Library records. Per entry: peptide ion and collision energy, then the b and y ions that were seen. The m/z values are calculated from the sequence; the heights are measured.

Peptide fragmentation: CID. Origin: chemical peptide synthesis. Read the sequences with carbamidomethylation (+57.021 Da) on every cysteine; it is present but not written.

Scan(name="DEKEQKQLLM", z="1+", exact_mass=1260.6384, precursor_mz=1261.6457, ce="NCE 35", data={502.214: (30, "b4"), 630.273: (60, "b5"), 632.380: (50, "y5"), 758.368: (150, "b6"), 760.439: (40, "y6"), 886.427: (90, "b7"), 889.481: (30, "y7"), 999.511: (390, "b8"), 1017.576: (90, "y8"), 1112.595: (1000, "b9"), 1146.619: (190, "y9")})

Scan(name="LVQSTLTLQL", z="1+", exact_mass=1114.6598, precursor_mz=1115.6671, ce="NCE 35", data={341.218: (15, "b3"), 474.292: (15, "y4"), 529.298: (30, "b5"), 587.376: (30, "y5"), 642.382: (254, "b6"), 743.430: (269, "b7"), 775.456: (45, "y7"), 856.514: (896, "b8"), 903.515: (104, "y8"), 984.572: (1000, "b9"), 1002.583: (30, "y9")})

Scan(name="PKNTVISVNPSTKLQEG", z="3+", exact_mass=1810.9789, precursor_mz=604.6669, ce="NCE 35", data={205.082: (40, "y2"), 226.155: (30, "b2"), 270.661: (10, "b5(2+)"), 327.203: (40, "b6(2+)"), 333.140: (40, "y3"), 340.198: (40, "b3"), 370.719: (30, "b7(2+)"), 420.253: (100, "b8(2+)"), 430.230: (790, "y8(2+)"), 441.246: (50, "b4"), 446.225: (50, "y4"), 477.274: (520, "b9(2+)"), 487.251: (480, "y9(2+)"), 525.801: (60, "b10(2+)"), 536.785: (120, "y10(2+)"), 540.314: (210, "b5"), 569.317: (150, "b11(2+)"), 574.320: (230, "y5"), 580.301: (340, "y11(2+)"), 619.841: (40, "b12(2+)"), 636.843: (100, "y12(2+)"), 653.398: (280, "b6"), 675.367: (210, "y6"), 683.888: (50, "b13(2+)"), 686.378: (40, "y13(2+)"), 736.901: (30, "y14(2+)"), 740.430: (250, "b7"), 762.399: (160, "y7"), 793.923: (60, "y15(2+)"), 804.459: (1000, "b15(2+)"), 839.499: (260, "b8"), 857.970: (20, "y16(2+)"), 859.452: (860, "y8"), 868.981: (30, "b16(2+)"), 953.541: (290, "b9"), 973.495: (190, "y9"), 1159.595: (20, "y11")})

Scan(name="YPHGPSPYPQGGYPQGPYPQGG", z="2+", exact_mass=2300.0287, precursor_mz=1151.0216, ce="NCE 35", data={358.172: (130, "y4"), 521.235: (20, "y5"), 618.288: (60, "y6"), 619.783: (10, "b12(2+)"), 639.289: (50, "b6"), 675.310: (210, "y7"), 803.368: (10, "y8"), 842.381: (20, "b16(2+)"), 890.908: (30, "b17(2+)"), 899.405: (260, "b8"), 900.421: (1000, "y9"), 972.439: (260, "b18(2+)"), 1020.964: (20, "y20(2+)"), 1063.484: (90, "y10"), 1069.490: (20, "y21(2+)"), 1084.995: (490, "b20(2+)"), 1113.506: (170, "b21(2+)"), 1120.506: (40, "y11"), 1124.516: (80, "b10"), 1177.527: (40, "y12"), 1181.537: (50, "b11"), 1238.559: (80, "b12"), 1401.622: (750, "b13"), 1402.639: (860, "y14"), 1498.675: (30, "b14"), 1626.734: (240, "b15"), 1662.755: (40, "y16"), 1683.755: (140, "b16"), 1903.861: (20, "y19"), 1943.871: (200, "b18")})